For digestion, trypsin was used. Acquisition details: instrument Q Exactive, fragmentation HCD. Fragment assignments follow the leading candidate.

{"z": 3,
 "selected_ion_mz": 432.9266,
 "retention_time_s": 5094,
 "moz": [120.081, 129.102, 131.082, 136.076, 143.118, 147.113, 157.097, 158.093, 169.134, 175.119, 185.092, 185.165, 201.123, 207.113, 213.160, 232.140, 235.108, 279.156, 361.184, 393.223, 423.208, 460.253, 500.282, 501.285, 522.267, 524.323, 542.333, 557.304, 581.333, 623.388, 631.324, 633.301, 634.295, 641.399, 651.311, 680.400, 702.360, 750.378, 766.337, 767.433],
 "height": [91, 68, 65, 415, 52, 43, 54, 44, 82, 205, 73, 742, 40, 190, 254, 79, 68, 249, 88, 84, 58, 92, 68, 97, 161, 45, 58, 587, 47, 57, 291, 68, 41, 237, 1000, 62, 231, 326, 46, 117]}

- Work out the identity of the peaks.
    158.093 y1-NH3
  175.119 y1
  232.140 y2
  279.156 y5^2
  361.184 y3
  460.253 y4
  524.323 b5-H2O
  542.333 b5
  557.304 y5
  623.388 b6-H2O
  641.399 b6

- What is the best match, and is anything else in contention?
  KQLATVVPVEGR, secure, 99%

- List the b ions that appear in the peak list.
  b5 and b6.

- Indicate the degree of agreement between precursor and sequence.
  Theory gives m/z 432.9260; the error is then +1.4 ppm.

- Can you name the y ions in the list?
  y1, y2, y3, y4 and y5.